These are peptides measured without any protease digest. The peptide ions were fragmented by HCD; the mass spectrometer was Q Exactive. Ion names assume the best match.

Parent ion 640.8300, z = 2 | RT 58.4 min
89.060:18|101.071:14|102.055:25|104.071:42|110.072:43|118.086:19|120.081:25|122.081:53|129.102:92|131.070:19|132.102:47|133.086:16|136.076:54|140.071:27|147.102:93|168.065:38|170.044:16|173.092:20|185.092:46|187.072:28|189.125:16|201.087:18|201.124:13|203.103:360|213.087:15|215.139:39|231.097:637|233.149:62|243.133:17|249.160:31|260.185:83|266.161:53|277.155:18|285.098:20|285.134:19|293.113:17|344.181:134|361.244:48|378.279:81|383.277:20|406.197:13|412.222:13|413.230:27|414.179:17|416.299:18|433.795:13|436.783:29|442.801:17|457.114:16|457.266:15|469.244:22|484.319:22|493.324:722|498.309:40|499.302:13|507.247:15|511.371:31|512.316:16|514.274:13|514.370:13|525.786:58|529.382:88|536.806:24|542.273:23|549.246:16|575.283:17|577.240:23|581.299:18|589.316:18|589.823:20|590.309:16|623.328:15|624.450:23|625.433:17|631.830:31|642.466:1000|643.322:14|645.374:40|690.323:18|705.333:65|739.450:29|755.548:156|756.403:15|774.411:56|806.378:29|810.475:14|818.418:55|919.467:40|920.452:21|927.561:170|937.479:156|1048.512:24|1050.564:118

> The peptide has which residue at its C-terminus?
Leucine or isoleucine [L/I].

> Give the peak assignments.
132.102 is y1 +L; 233.149 is y2 +T; 361.244 is y3 +K; 498.309 is y4 +H; 645.374 is y5 +F; 774.411 is y6 +E; 937.479 is y7 +Y; 469.244 is y7 2+; 1050.564 is y8 +I; 525.786 is y8 2+; 590.309 is y9 2+ +E; 231.097 is b2 +TE; 344.181 is b3 +I; 507.247 is b4 +Y; 1048.512 is b8; 575.283 is b9 2+ +T; 215.139 is y2-H2O; 756.403 is y6-H2O; 919.467 is y7-H2O; 920.452 is y7-NH3; 581.299 is y9-H2O 2+; 213.087 is b2-H2O; 203.103 is a2; 631.830 is p-H2O 2+; 406.197 is EIY internal; 413.230 is FHK internal; 414.179 is EFH internal; 514.274 is FHKT internal; 542.273 is EFHK internal; 577.240 is YEFH internal; 102.055 is imm(E); 110.072 is imm(H); 120.081 is imm(F); 136.076 is imm(Y)

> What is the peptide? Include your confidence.
TEIYEFHKTL
Match confidence: secure, 99%
Alternatives: none in contention

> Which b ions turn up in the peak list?
b2, b3, b4, b8 and b9.

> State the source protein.
Putative neutrophil cytosol factor 1B (NCF1B, A6NI72), residues 46 to 55 (not unique: other genes encoding it, 2).

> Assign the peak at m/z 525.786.
The identity of the m/z 525.786 peak is y8 2+: the last 8 residues (IYEFHKTL), charge 2+.